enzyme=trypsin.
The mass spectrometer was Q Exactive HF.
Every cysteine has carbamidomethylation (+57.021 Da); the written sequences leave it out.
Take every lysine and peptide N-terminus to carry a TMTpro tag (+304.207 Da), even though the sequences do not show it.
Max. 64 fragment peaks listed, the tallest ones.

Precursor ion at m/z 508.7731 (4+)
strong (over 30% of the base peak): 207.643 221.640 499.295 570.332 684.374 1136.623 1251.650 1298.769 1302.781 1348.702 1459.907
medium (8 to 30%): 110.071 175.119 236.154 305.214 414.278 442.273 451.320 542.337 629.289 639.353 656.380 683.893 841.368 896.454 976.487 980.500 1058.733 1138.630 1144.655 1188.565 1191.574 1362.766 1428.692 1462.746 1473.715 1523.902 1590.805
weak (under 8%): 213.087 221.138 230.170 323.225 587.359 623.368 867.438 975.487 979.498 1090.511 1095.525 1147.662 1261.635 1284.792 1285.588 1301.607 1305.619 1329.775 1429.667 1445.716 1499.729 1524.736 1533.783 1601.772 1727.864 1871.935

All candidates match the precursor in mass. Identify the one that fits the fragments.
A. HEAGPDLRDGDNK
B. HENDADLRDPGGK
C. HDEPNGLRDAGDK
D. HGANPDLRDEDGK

Answer: D (HGANPDLRDEDGK).

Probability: 99%
Interpreted peaks:
- 451.320: y1
- 623.368: y3
- 867.438: y5
- 1136.623: y7
- 1251.650: y8
- 1348.702: y9
- 1462.746: y10
- 1533.783: y11
- 1590.805: y12
- 442.273: b1
- 221.640: b1(2+)
- 499.295: b2
- 570.332: b3
- 684.374: b4
- 896.454: b6
- 1524.736: b11
- 1445.716: y10-NH3
- 414.278: a1
- 542.337: a3
- 656.380: a4
- 213.087: int. PD
- 110.071: immonium H
- 305.214: cleaved tag